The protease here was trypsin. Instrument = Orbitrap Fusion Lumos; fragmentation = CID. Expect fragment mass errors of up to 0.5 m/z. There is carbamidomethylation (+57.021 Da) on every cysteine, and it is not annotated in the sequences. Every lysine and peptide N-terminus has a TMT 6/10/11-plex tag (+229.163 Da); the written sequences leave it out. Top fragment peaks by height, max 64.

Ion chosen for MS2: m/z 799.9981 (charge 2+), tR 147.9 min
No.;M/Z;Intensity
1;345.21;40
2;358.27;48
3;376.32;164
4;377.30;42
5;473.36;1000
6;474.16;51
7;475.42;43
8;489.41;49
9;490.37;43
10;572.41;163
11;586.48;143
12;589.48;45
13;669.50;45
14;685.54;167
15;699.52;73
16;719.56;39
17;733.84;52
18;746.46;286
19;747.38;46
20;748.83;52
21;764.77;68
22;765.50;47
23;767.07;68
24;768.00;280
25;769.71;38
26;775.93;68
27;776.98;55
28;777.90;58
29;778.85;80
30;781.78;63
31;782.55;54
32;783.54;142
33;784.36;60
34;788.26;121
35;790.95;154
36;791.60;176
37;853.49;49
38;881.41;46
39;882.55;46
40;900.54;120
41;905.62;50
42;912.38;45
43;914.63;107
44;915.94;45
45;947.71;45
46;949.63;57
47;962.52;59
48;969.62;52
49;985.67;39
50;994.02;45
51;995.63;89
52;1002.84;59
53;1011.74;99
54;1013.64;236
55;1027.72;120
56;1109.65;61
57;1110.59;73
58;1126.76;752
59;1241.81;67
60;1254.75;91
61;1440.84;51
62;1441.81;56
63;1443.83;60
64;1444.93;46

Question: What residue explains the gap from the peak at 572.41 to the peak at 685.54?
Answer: The distance between the peaks is 113.13, which fits the residue mass of leucine or isoleucine (L/I), 113.08.

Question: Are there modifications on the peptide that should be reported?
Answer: No modification to report.

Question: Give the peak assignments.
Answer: {"y1": 376.32, "y1 iso1": 377.30, "y2": 473.36, "y2 iso1": 474.16, "b3": 572.41, "y3": 586.48, "b4": 685.54, "y4": 699.52, "y5-NH3": 783.54, "y5-NH3 iso1": 784.36, "p-H2O++": 790.95, "b6": 900.54, "y6": 914.63, "a7": 985.67, "b7-H2O": 995.63, "b7": 1013.64, "y7": 1027.72, "b8-NH3": 1109.65, "y8": 1126.76, "y9": 1241.81}

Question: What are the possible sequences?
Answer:
- QDVINTLLPK: very high, 99%